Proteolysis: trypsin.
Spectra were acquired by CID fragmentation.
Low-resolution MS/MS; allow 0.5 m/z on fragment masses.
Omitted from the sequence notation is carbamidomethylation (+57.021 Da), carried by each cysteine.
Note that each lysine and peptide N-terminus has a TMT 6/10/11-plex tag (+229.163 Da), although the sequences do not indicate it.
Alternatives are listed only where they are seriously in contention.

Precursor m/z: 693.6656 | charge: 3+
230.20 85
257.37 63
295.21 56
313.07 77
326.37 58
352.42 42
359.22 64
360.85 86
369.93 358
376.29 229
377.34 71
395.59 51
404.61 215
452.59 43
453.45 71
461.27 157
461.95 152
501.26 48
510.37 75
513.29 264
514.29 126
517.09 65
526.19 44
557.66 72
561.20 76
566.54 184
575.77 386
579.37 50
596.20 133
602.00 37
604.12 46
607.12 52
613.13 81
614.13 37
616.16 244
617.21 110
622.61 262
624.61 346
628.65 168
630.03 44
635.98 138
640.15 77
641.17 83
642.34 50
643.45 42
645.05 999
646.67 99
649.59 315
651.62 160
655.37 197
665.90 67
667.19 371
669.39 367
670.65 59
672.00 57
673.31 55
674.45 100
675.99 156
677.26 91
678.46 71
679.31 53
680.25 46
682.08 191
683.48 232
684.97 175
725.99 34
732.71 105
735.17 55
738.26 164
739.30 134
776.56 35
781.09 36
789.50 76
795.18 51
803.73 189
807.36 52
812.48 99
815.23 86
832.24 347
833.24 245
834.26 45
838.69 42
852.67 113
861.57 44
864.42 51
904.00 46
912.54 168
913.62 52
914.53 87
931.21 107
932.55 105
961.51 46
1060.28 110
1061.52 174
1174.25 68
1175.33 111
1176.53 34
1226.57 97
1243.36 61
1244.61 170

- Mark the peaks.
  y4^2 (369.93), y1 (376.29), y1+i (377.34), y6-98^2 (461.27), b3 (501.26), y2 (513.29), y8-98^2 (575.77), b4 (616.16), b4+i (617.21), y8^2 (624.61), y3 (641.17), b11-98^2 (670.65), y9^2 (682.08), y10-98^2 (683.48), y10^2 (732.71), y4 (738.26), y5-98 (807.36), b6 (832.24), b7 (931.21), b8 (1060.28), b10-98 (1243.36)

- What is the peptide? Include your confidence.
  EAADTDVENS[Phospho]PQHK, very high